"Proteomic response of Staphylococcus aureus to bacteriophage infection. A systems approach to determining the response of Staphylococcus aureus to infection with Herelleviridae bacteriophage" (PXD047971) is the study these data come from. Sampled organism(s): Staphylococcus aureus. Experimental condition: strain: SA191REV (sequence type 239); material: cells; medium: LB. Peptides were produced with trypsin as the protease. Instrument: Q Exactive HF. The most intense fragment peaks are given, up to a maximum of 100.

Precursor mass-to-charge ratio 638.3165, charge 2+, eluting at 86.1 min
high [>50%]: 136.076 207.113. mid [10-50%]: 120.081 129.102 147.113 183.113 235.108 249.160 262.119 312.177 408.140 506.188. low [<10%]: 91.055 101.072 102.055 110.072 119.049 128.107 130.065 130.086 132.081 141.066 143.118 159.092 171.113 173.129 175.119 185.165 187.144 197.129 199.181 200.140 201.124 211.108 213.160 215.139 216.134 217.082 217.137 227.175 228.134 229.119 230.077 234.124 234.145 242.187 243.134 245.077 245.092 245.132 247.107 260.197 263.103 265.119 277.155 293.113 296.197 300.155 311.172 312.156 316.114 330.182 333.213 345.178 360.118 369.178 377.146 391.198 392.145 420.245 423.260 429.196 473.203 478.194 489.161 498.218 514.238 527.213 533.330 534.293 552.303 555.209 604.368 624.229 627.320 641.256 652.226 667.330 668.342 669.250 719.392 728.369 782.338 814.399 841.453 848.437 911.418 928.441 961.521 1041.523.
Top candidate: AYINFDEYIK
Confidence: 0.99
Modifications: none
Calculated mass: 1274.6183 Da
Explained intensity: 66%
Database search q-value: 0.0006
Residues whose order the peaks leave open: A1-Y2
Labelled peaks: 102.055 is imm(E), 120.081 is imm(F), 129.102 is y1-18, 130.086 is y1-17, 136.076 is imm(Y), 147.113 is y1, 200.140 is int(IN-28), 207.113 is a2, 217.082 is int(DE-28), 228.134 is int(IN), 234.124 is int(NF-28), 235.108 is b2, 242.187 is y2-18, 245.077 is int(DE), 249.160 is int(YI-28), 260.197 is y2, 262.119 is int(NF), 263.103 is int(FD), 265.119 is int(EY-28), 277.155 is int(YI), 293.113 is int(EY), 330.182 is b3-18, 377.146 is int(NFD), 391.198 is int(YIN), 392.145 is int(FDE), 408.140 is int(DEY), 423.260 is y3, 506.188 is int(NFDE), 534.293 is y4-18, 552.303 is y4, 555.209 is int(FDEY), 667.330 is y5, 814.399 is y6, 911.418 is y7-17, 928.441 is y7, 1041.523 is y8